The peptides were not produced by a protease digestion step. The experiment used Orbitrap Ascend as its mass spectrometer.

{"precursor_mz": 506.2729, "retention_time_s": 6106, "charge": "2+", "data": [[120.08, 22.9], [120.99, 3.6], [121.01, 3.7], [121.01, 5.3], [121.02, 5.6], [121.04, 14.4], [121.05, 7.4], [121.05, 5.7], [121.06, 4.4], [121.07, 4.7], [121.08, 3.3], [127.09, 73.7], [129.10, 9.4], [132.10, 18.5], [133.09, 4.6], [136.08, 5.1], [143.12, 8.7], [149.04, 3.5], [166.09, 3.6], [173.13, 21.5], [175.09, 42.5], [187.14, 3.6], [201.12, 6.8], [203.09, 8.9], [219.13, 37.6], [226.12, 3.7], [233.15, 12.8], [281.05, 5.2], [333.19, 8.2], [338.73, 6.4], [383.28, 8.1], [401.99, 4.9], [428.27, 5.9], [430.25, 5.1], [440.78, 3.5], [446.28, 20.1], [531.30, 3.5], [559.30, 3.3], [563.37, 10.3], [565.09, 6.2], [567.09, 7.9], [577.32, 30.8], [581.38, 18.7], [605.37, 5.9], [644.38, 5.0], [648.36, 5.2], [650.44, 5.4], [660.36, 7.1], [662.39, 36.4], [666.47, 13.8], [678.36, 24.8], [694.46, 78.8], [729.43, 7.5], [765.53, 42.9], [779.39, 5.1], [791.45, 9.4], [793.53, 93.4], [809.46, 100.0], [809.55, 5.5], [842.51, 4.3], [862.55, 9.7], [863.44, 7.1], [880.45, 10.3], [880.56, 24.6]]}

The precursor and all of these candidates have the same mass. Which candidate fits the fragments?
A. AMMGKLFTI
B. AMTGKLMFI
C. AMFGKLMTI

AMFGKLMTI (C). The b and y ion matches total 6 for A, 4 for B and 9 for C.

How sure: 0.99
Peak labels:
y1	132.10
y2	233.15
y5	605.37
y6	662.39
y7	809.46
b2	203.09
b6	648.36
b7	779.39
b8	880.45
y6-H2O	644.38
y7-H2O	791.45
a2	175.09
int FGK	333.19
int GKLM	430.25
int FGKL	446.28
immonium F	120.08